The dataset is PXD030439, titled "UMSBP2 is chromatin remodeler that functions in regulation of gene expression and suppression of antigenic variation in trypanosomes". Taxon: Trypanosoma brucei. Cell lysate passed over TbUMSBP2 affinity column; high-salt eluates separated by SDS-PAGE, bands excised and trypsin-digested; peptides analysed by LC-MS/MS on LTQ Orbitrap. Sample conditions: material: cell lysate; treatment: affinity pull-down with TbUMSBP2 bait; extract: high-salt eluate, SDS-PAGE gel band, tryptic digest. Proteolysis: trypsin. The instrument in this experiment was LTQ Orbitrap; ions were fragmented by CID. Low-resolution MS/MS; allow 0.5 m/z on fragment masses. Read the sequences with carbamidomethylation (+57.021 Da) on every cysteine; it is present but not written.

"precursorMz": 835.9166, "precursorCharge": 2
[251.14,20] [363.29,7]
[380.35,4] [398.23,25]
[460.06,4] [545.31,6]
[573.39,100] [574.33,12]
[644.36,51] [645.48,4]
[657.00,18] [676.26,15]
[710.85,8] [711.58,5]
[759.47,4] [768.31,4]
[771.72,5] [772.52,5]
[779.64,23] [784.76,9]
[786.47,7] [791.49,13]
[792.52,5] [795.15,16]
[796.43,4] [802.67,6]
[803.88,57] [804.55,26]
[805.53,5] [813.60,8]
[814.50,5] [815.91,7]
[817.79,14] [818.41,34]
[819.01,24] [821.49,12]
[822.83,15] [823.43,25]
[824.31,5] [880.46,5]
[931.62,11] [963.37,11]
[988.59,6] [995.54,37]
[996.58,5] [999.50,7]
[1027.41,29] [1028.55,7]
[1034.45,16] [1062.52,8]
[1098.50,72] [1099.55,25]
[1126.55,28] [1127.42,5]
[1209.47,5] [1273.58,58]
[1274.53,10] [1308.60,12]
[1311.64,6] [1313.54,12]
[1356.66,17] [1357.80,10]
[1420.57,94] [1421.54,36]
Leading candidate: LHFFMM(+15.99)GFAPLTSR
Certainty: near certain
Other contenders: -
Modifications: oxidation on M6
Elemental formula: C78H115N19O18S2
Theoretical neutral mass: 1669.8109 Da
Precursor error: +4.6 ppm
Matched intensity: 65%
Bond coverage: 10 of 13
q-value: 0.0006
Protein: Tubulin beta chain (TB927.1.2330, Q4GYY6)
Taxon: Trypanosoma brucei
Precursor neutral mass: 1669.819 Da
Marked peaks: 251.14 (b(2)); 363.29 (y(3)); 380.35 (b(3)-H2O); 398.23 (b(3)); 545.31 (b(4)); 573.39 (y(5)); 574.33 (y(5) isotope); 644.36 (y(6)); 645.48 (y(6) isotope); 676.26 (b(5)); 710.85 (y(12)++); 779.64 (y(13)++); 791.49 (y(7)); 792.52 (y(7) isotope); 823.43 (b(6)); 824.31 (b(6) isotope); 880.46 (b(7)); 995.54 (y(9)); 996.58 (y(9) isotope); 999.50 (a(8)); 1027.41 (b(8)); 1028.55 (b(8) isotope); 1098.50 (b(9)); 1099.55 (b(9) isotope); 1126.55 (y(10)); 1127.42 (y(10) isotope); 1273.58 (y(11)); 1274.53 (y(11) isotope); 1308.60 (b(11)); 1420.57 (y(12)); 1421.54 (y(12) isotope)